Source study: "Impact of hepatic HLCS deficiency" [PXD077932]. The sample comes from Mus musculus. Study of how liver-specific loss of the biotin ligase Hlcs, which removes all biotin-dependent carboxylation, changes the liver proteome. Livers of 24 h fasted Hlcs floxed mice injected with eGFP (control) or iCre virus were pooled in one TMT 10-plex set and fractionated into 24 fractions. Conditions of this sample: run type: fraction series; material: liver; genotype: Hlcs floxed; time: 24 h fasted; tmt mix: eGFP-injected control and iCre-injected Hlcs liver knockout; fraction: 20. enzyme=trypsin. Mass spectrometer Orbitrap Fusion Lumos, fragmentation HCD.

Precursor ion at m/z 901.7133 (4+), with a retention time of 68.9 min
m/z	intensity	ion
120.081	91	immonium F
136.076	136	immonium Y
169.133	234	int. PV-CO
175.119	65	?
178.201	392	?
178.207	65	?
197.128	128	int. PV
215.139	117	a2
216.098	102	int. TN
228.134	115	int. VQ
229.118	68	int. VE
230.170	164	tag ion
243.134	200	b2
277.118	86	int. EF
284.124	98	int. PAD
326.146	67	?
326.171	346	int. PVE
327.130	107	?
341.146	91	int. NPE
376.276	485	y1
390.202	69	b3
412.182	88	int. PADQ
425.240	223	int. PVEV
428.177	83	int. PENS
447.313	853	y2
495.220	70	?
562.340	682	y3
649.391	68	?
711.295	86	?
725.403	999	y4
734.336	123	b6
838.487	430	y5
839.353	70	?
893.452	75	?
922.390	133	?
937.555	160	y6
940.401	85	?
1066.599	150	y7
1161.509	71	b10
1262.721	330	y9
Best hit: IEFETNPENSPADQTLIVQSQPVEVIYDAK[+229.1629] [0.90]
Modified residues: a TMT 6/10/11-plex tag on K30 | Monoisotopic mass: 3602.8195 Da | Precursor error: +1.3 ppm | Explained intensity: 84% | Cleavages seen: 12 of 29 | Source protein: Intermembrane lipid transfer protein VPS13C (Vps13c, Q8BX70) | Species: Mus musculus | Measured neutral mass: 3602.824 Da | Order taken from the database: I1-E2, E4-N6, P7-S10, P11-Q21, P22-V23